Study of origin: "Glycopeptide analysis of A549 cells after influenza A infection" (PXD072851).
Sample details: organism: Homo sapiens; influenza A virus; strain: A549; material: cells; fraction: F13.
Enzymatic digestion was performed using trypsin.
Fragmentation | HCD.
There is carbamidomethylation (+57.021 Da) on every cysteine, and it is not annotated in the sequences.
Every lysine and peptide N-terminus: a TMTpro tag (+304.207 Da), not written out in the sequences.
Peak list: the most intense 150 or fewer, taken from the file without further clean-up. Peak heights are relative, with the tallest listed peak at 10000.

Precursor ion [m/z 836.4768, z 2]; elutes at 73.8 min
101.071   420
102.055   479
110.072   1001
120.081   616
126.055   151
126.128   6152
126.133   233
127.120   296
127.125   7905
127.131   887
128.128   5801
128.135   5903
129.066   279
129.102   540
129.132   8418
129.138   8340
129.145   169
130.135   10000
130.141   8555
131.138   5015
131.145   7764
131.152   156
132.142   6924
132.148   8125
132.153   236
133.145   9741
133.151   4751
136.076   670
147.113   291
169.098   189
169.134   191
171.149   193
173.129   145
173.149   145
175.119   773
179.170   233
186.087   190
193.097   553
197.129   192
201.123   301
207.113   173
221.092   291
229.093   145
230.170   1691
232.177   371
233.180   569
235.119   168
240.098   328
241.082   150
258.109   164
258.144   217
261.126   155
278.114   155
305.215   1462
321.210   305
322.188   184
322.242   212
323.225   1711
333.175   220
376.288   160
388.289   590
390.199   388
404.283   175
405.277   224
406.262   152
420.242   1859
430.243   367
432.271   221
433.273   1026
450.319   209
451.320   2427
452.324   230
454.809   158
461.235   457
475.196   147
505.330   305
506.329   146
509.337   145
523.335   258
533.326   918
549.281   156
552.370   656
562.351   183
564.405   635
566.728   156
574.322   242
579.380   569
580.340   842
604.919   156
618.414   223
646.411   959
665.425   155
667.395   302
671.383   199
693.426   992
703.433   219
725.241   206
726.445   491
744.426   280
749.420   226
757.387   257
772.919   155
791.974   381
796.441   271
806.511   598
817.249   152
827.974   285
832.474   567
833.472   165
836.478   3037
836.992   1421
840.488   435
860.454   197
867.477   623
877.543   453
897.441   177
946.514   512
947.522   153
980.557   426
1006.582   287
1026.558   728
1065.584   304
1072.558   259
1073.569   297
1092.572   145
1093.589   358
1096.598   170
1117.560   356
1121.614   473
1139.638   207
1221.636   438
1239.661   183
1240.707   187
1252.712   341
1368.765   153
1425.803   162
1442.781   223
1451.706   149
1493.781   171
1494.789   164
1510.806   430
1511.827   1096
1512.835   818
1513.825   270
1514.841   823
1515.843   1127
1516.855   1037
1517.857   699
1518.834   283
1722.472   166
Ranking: {"DLLGENFQK": 0.90}
Molecular formula: C63[13C]14H124N14[15N]4O22 | Matched intensity: 77% | Bond coverage: 8 of 8 | Protein match: E3 ubiquitin-protein ligase ZNF598 (ZNF598, Q86UK7) | Measured neutral mass: 1670.939 Da | Stretches of unproven order: none
Annotated peaks:
451.320,y1
579.380,y2
726.445,y3
840.488,y4
1026.558,y6
1139.638,y7
1252.712,y8
420.242,b1
533.326,b2
646.411,b3
703.433,b4
832.474,b5
946.514,b6
1093.589,b7
1221.636,b8
562.351,y2-NH3
1121.614,y7-H2O
505.330,a2
618.414,a3
1065.584,a7
827.974,parent-NH3++
836.478,parent++
101.071,imm. Q
102.055,imm. E
120.081,imm. F
305.215,tag ion
126.128,tag reporter
126.133,tag reporter
127.120,tag reporter
127.125,tag reporter
127.131,tag reporter
128.128,tag reporter
128.135,tag reporter
129.132,tag reporter
129.138,tag reporter
129.145,tag reporter
130.135,tag reporter
130.141,tag reporter
131.138,tag reporter
131.145,tag reporter
131.152,tag reporter
132.142,tag reporter
132.148,tag reporter
132.153,tag reporter
133.145,tag reporter
133.151,tag reporter
452.324,y1 13C
506.329,a2 13C
833.472,b5 13C
947.522,b6 13C